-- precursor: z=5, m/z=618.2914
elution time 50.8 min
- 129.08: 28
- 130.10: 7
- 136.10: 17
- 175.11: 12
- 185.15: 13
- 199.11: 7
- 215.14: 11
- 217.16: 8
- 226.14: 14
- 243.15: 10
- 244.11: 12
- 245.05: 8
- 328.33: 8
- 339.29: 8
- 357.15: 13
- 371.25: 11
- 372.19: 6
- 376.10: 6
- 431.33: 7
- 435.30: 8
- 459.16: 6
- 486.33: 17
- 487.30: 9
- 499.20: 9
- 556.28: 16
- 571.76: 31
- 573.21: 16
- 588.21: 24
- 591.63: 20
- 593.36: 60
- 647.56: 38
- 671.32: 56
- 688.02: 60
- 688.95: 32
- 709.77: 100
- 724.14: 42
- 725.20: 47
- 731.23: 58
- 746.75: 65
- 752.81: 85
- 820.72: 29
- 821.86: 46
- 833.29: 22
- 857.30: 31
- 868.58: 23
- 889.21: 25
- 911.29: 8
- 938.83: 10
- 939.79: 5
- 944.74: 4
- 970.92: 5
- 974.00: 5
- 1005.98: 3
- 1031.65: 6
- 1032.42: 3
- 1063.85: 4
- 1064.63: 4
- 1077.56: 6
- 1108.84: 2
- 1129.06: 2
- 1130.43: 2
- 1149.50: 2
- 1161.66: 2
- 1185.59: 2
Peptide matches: {"DKLESEMEDAYHEHQANLLRQDLM(ox)R": 0.99}
Calculated mass: 3086.4186 Da
Mass error: +0.7 ppm
Explained intensity: 42%
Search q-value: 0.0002
Order not fixed by the main ion series: D1-K2, E6-M7, E13-D22, L23-M24
Peak annotations: imm(Y) = 136.10, y1 = 175.11, b2-H2O = 226.14, b2 = 244.11, b3-H2O = 339.29, b3 = 357.15, y3 = 435.30, b4 = 486.33, b5-NH3 = 556.28, b5 = 573.21, y14 3+ = 593.36, y15 3+ = 647.56, y16 3+ = 671.32, y17 3+ = 709.77, b12 2+ = 725.20, y13 2+ = 820.72, b7 = 833.29, y14 2+ = 889.21, y22 3+ = 911.29, y15 2+ = 970.92, y17 2+ = 1063.85, b9 = 1077.56, b10-H2O = 1130.43

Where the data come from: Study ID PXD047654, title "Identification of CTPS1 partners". The sample was prepared from Homo sapiens. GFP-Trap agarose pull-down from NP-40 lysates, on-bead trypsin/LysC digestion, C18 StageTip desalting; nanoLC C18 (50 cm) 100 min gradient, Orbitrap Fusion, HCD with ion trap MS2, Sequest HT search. Sample details: strain: HEK293T; material: cells; extract: GFP-Trap immunoprecipitate, on-bead tryptic digest. Digested with trypsin. The peptide ions were fragmented by HCD; the mass spectrometer was Orbitrap Fusion. Fragment tolerance: 0.5 m/z.